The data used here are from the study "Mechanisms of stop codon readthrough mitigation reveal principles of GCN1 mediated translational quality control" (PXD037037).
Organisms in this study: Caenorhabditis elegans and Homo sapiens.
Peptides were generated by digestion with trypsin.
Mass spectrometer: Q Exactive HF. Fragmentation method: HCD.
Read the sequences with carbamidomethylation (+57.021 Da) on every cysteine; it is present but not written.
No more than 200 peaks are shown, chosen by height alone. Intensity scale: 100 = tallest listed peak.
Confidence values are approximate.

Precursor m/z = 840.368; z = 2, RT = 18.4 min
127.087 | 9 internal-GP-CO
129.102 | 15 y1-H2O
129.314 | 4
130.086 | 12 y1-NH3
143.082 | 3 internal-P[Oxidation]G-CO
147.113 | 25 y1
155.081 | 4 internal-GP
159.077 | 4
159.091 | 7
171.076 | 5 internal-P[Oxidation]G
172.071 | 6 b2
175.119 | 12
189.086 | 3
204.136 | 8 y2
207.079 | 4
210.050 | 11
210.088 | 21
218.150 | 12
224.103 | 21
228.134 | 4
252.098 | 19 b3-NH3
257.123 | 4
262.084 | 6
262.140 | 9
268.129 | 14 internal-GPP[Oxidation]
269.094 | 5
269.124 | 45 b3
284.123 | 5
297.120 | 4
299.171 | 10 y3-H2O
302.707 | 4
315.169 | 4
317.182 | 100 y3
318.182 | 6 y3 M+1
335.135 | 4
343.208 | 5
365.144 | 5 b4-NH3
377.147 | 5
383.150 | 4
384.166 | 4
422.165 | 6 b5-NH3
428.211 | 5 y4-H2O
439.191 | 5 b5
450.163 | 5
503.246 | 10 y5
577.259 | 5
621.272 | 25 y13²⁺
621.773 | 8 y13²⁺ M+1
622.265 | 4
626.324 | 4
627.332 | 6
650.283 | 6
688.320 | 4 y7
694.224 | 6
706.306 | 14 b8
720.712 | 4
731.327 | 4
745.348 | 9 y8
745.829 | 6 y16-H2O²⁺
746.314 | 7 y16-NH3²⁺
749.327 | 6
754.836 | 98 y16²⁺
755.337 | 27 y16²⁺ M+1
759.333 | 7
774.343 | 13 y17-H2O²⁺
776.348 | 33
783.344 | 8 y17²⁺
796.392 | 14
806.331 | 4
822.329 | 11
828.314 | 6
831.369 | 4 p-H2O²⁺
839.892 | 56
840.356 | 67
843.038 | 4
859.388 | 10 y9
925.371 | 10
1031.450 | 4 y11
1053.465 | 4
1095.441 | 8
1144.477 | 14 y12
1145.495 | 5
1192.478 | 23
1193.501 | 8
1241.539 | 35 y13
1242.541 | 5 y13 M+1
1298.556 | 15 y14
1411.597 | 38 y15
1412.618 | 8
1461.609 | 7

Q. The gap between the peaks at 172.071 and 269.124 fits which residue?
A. gap=97.053; residue=proline (P); residue mass=97.053

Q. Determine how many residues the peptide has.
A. Residues: 18.

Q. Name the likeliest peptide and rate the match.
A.
- NGPP[Oxidation]GPP[Oxidation]GDNGGQGEP[Oxidation]GK (confidence 0.90)

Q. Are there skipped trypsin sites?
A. It has none.

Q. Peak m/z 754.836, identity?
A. m/z 754.836 is labelled y16²⁺, which refers to the last 16 residues (PPGPPGDNGGQGEPGK), charge 2+.

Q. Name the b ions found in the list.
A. b2, b3, b5 and b8.

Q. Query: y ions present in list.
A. y1, y2, y3, y5, y7, y8, y9, y11, y12, y13, y14, y15, y16 and y17.